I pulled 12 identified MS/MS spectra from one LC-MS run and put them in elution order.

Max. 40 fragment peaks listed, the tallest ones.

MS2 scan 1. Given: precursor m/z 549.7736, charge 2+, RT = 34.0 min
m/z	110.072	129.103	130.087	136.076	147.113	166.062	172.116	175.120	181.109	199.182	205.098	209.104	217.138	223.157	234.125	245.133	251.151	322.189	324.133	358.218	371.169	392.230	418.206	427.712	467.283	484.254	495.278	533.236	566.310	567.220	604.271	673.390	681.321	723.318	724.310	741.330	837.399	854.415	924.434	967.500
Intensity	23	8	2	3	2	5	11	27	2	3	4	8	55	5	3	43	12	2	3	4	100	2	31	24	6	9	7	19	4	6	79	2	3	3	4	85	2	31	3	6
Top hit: MLIHADQDR (almost certain)
Mods: none; Observed mass: 1097.533 Da
Assigned peaks:
110.072: imm(H)
175.120: y1
181.109: int. HA-CO
209.104: int. HA
217.138: a2
223.157: int. IH-CO
245.133: b2
251.151: int. IH
322.189: int. IHA
324.133: int. HAD
358.218: b3
371.169: y6²⁺
418.206: y3
427.712: y7²⁺
467.283: a4
484.254: y8²⁺
495.278: b4
533.236: y4
566.310: b5
604.271: y5
723.318: y6-H2O
724.310: y6-NH3
741.330: y6
854.415: y7
924.434: b8
967.500: y8

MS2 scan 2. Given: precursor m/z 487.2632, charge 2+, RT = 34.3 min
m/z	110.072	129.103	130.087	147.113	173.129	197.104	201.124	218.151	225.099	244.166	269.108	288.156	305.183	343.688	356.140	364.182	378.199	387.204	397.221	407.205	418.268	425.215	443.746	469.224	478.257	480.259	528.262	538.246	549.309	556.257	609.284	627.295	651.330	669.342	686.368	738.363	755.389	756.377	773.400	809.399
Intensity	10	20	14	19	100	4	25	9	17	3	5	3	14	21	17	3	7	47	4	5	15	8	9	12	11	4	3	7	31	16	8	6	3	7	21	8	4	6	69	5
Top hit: SLSHMLSAK (almost certain)
Mods: none; Observed mass: 972.512 Da
Assigned peaks:
110.072: imm(H)
129.103: y1-H2O
130.087: y1-NH3
147.113: y1
173.129: a2
197.104: int. SH-CO
201.124: b2
218.151: y2
225.099: int. SH
269.108: int. HM
288.156: b3
305.183: y3
343.688: y6²⁺
356.140: int. SHM
378.199: y7-H2O²⁺
387.204: y7²⁺
397.221: a4
407.205: b4-H2O
418.268: y4
425.215: b4
443.746: y8²⁺
469.224: int. LSHM
478.257: precursor-H2O²⁺
528.262: a5
538.246: b5-H2O
549.309: y5
556.257: b5
651.330: b6-H2O
669.342: b6
686.368: y6
738.363: b7-H2O
755.389: y7-H2O
756.377: b7
773.400: y7
809.399: b8-H2O

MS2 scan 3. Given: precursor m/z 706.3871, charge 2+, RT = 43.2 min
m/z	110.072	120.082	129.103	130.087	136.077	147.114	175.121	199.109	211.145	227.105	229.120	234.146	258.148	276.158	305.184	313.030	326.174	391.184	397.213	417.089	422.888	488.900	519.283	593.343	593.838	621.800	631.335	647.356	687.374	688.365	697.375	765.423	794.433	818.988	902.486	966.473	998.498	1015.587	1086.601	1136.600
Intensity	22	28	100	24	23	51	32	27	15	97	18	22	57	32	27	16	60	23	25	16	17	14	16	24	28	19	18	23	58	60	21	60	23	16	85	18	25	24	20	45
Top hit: PEVALHFVKDEK (almost certain)
Mods: none; Observed mass: 1410.760 Da
Assigned peaks:
110.072: imm(H)
120.082: imm(F)
129.103: y1-H2O
130.087: y1-NH3
147.114: y1
199.109: a2
227.105: b2
229.120: int. EV
258.148: y2-H2O
276.158: y2
326.174: b3
391.184: y3
397.213: b4
519.283: y4
593.343: y10²⁺
647.356: b6
697.375: precursor-H2O²⁺
765.423: y6
794.433: b7
902.486: y7
1086.601: y9

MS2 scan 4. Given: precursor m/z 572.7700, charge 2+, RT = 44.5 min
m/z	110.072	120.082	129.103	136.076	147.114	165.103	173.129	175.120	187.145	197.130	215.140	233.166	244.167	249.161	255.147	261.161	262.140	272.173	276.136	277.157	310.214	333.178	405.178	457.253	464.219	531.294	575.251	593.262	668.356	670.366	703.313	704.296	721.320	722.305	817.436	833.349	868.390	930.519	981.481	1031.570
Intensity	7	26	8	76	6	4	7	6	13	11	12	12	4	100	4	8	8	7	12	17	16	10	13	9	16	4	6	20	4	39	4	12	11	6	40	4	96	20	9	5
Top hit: YIFQEMADK (highly likely)
Mods: none; Observed mass: 1143.525 Da
Assigned peaks:
120.082: imm(F)
129.103: y1-H2O
136.076: imm(Y)
147.114: y1
233.166: int. IF-CO
249.161: a2
261.161: int. IF
262.140: y2
276.136: int. FQ
277.157: b2
333.178: y3
405.178: int. FQE
464.219: y4
575.251: y5-H2O
593.262: y5
703.313: y6-H2O
704.296: y6-NH3
721.320: y6
868.390: y7
981.481: y8

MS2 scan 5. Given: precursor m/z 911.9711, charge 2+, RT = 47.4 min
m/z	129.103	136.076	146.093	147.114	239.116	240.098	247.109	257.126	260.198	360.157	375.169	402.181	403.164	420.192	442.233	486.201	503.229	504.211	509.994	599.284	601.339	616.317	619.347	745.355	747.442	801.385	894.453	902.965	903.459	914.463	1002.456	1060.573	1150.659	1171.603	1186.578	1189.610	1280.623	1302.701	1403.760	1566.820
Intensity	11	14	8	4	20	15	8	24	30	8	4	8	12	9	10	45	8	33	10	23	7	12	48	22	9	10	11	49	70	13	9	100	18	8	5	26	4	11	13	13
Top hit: QQYTLEPSEKPFDLK (almost certain)
Mods: none; Observed mass: 1821.928 Da
Assigned peaks:
129.103: y1-H2O
136.076: imm(Y)
147.114: y1
239.116: b2-H2O
240.098: b2-NH3
257.126: b2
260.198: y2
360.157: int. PFD
402.181: b3-H2O
403.164: b3-NH3
420.192: b3
442.233: int. PSEK
503.229: b4-H2O
504.211: b4-NH3
601.339: y5-H2O
616.317: b5-H2O
619.347: y5
745.355: b6-H2O
747.442: y6
902.965: precursor-H2O²⁺
903.459: precursor-NH3²⁺
1060.573: y9
1171.603: y10-H2O
1186.578: b10-H2O
1189.610: y10
1302.701: y11
1403.760: y12
1566.820: y13

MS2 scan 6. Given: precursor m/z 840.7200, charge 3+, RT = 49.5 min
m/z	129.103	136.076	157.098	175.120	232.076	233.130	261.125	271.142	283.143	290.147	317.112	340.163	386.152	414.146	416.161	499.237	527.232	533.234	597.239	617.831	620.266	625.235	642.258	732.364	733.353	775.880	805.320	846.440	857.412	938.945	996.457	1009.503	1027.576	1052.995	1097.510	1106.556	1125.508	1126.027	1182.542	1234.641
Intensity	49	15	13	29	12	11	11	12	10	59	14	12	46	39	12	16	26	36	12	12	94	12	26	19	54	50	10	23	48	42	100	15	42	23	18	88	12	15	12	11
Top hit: (+42.01)-VNC(+57.02)IDYYSGGDKPYLISGADDR (almost certain)
Mods: acetylation on the N-terminus and carbamidomethylation on C3; Observed mass: 2519.138 Da
Assigned peaks:
136.076: imm(Y)
175.120: y1
233.130: int. PY-CO
261.125: int. PY
290.147: y2
317.112: int. SGGD
416.161: b3
533.234: y5
617.831: y11²⁺
620.266: y6
732.364: y14²⁺
733.353: y7
775.880: y15²⁺
846.440: y8
857.412: y16²⁺
938.945: y17²⁺
996.457: y18²⁺
1009.503: y9
1052.995: y19²⁺
1106.556: y10
1234.641: y11

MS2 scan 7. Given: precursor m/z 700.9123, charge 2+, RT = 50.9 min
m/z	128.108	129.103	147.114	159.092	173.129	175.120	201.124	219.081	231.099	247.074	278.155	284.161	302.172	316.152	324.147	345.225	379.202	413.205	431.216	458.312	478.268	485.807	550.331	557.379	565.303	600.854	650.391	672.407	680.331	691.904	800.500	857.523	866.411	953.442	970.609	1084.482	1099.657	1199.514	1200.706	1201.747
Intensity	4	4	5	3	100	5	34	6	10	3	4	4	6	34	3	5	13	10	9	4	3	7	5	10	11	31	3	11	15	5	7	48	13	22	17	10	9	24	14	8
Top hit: TVTEIGKDVIGLR (almost certain)
Mods: none; Observed mass: 1399.810 Da
Assigned peaks:
173.129: a2
175.120: y1
201.124: b2
231.099: int. TE
284.161: b3-H2O
302.172: b3
345.225: y3
413.205: b4-H2O
431.216: b4
458.312: y4
485.807: y9²⁺
550.331: y10²⁺
557.379: y5
600.854: y11²⁺
650.391: y12²⁺
672.407: y6
691.904: precursor-H2O²⁺
800.500: y7
857.523: y8
970.609: y9
1099.657: y10
1200.706: y11

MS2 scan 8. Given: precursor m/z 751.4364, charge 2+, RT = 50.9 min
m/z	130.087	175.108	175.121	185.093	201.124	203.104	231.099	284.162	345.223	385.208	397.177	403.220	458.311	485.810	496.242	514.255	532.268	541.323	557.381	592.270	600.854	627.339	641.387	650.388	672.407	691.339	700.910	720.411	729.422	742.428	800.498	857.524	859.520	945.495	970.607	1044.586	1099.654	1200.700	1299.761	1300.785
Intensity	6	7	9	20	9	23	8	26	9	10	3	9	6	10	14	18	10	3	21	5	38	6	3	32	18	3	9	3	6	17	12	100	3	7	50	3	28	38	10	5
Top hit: TTVTEIGKDVIGLR (almost certain)
Mods: none; Observed mass: 1500.858 Da
Assigned peaks:
175.108: a2
175.121: y1
185.093: b2-H2O
201.124: int. TV
203.104: b2
231.099: int. TE
284.162: b3-H2O
345.223: y3
385.208: b4-H2O
403.220: b4
458.311: y4
485.810: y9²⁺
514.255: b5-H2O
532.268: b5
541.323: y10-H2O²⁺
557.381: y5
600.854: y11²⁺
627.339: b6-H2O
641.387: y12-H2O²⁺
650.388: y12²⁺
672.407: y6
700.910: y13²⁺
742.428: precursor-H2O²⁺
800.498: y7
857.524: y8
945.495: b9
970.607: y9
1099.654: y10
1200.700: y11
1299.761: y12

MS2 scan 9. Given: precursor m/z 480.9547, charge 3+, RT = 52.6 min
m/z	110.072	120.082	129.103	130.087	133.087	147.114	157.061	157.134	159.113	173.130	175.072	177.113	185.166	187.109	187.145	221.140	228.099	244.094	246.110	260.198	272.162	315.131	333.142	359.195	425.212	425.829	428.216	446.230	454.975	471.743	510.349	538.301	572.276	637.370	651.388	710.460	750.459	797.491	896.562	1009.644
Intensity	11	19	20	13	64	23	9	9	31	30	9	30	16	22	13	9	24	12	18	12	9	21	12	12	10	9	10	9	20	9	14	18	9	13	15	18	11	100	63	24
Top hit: VSSSALVSSLHLLK (almost certain)
Mods: none; Observed mass: 1439.842 Da
Assigned peaks:
110.072: imm(H)
129.103: y1-H2O
130.087: y1-NH3
147.114: y1
157.061: int. SS-H2O
159.113: a2
175.072: int. SS
187.109: b2
187.145: y3²⁺
228.099: int. SSA-H2O
246.110: int. SSA
260.198: y2
272.162: int. SAL
333.142: int. SSSA
359.195: int. SSAL
710.460: y6
797.491: y7
896.562: y8
1009.644: y9

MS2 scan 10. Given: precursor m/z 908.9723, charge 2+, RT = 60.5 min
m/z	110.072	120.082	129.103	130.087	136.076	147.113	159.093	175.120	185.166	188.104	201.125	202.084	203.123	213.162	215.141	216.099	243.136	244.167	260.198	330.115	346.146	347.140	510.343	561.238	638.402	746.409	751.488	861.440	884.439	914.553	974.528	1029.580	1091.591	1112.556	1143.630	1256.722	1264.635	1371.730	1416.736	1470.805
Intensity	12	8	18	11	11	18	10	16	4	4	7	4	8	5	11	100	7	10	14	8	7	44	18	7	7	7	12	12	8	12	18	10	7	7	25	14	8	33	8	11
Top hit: TNMVDLNDYLQHILK (almost certain)
Mods: none; Observed mass: 1815.930 Da
Assigned peaks:
110.072: imm(H)
129.103: y1-H2O
130.087: y1-NH3
136.076: imm(Y)
147.113: y1
188.104: a2
216.099: b2
260.198: y2
330.115: b3-NH3
346.146: int. MVD
347.140: b3
510.343: y4
561.238: b5
638.402: y5
751.488: y6
914.553: y7
1029.580: y8
1143.630: y9
1371.730: y11
1470.805: y12

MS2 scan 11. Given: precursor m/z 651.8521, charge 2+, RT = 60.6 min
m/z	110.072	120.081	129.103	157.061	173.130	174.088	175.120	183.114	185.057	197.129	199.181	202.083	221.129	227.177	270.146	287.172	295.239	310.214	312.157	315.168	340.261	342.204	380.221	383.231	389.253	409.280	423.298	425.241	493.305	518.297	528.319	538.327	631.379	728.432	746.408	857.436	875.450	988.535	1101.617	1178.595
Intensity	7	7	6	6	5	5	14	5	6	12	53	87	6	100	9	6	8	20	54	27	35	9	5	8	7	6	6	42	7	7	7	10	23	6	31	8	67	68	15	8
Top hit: SNILEDLETLR (almost certain)
Mods: none; Observed mass: 1301.690 Da
Assigned peaks:
174.088: a2
175.120: y1
185.057: b2-NH3
199.181: int. IL-CO
202.083: b2
227.177: int. IL
287.172: a3
315.168: b3
389.253: y3
518.297: y4
631.379: y5
746.408: y6
857.436: y7-H2O
875.450: y7
988.535: y8
1101.617: y9

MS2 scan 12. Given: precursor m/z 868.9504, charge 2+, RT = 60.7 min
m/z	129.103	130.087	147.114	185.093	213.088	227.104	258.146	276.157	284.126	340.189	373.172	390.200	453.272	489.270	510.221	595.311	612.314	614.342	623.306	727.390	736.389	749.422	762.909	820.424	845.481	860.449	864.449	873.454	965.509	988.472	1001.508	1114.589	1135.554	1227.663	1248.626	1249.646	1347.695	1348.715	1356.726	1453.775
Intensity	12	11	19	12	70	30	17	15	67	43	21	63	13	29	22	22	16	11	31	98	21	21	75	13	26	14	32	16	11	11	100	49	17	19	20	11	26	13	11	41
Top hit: PDAPELIHDFLVNEK (almost certain)
Mods: none; Observed mass: 1735.886 Da
Assigned peaks:
129.103: y1-H2O
130.087: y1-NH3
147.114: y1
185.093: a2
213.088: b2
227.104: int. PE
258.146: y2-H2O
276.157: y2
284.126: b3
340.189: int. PEL
373.172: y3-NH3
390.200: y3
453.272: int. PELI
489.270: y4
510.221: b5
595.311: a6
614.342: y10²⁺
623.306: b6
727.390: y12²⁺
736.389: b7
749.422: y6
762.909: y13²⁺
820.424: y14²⁺
864.449: y7
873.454: b8
988.472: b9
1001.508: y8
1114.589: y9
1135.554: b10
1227.663: y10
1248.626: b11
1347.695: b12
1356.726: y11
1453.775: y12

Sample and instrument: The analysed material came from Homo sapiens. Fragmentation = HCD.